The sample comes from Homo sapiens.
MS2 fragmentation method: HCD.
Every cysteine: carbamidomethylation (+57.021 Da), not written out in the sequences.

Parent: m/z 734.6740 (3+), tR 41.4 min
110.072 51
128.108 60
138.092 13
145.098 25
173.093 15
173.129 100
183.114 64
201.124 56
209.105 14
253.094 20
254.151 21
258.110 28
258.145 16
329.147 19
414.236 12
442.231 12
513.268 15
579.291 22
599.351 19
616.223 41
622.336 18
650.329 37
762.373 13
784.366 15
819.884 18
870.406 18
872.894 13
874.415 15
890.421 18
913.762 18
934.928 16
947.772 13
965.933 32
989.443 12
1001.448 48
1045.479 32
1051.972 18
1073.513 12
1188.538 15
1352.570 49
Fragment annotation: y5 616.223 | y11 1352.570 | y15++ 872.894 | y17++ +GE 965.933 | y18++ +A 1001.448 | y19++ +T 1051.972 | b2 +VT 201.124 | b2-H2O 183.114 | b3-H2O 254.151 | a2 173.129 | internal TA-CO 145.098 | internal TA 173.093 | internal AH 209.105 | internal HD 253.094 | internal AGE 258.110 | internal AGEA 329.147 | imm H 110.072
Suggested sequence: VTAGEALAHPYFESLHDTED
Estimated probability: 0.90
Elemental formula: C97H140N24O35
Calculated monoisotopic mass: 2200.9913 Da
Precursor error: +4.0 ppm
Matched intensity: 58%
Cleavages seen: 6 of 19
Protein match: Mitogen-activated protein kinase 12 (MAPK12, P53778)
Neutral mass: 2201.000 Da